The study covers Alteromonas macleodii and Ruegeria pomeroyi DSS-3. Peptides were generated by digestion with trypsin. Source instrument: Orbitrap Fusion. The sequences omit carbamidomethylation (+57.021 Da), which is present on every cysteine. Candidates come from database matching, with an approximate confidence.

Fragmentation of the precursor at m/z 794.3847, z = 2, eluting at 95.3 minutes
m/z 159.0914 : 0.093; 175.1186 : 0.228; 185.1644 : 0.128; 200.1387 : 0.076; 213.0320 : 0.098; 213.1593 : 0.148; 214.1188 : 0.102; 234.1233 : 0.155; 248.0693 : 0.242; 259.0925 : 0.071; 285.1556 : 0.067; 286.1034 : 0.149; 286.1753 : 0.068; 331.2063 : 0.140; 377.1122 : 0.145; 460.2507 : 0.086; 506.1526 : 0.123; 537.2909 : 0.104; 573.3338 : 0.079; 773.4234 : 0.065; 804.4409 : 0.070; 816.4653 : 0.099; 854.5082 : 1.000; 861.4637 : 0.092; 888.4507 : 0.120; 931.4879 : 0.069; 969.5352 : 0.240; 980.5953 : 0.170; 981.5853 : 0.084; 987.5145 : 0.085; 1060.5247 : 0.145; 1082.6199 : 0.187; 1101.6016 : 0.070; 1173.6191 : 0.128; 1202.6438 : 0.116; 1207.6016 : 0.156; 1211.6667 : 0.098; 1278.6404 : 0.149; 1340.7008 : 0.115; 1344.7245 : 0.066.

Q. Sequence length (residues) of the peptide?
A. The peptide is 14 residues long.

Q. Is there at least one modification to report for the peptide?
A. No modification to report.

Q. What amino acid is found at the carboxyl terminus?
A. Arginine [R].

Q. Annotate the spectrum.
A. 175.1186 -> y_1 +R, 331.2063 -> y_3 +GV, 460.2507 -> y_4 +E, 573.3338 -> y_5 +I, 854.5082 -> y_8 +PAL, 969.5352 -> y_9 +D, 1082.6199 -> y_10 +L, 1211.6667 -> y_11 +E, 1340.7008 -> y_12 +E, 248.0693 -> b_2 +SC, 377.1122 -> b_3 +E, 506.1526 -> b_4 +E, 259.0925 -> internal EE

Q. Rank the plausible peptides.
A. SCEELDPALIEGVR
Probability correct: 0.99

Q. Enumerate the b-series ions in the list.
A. b2, b3 and b4.

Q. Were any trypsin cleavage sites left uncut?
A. No site was missed.

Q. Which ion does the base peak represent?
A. The ion y_8 accounts for m/z 854.5082: the last 8 residues (PALIEGVR), charge 1+.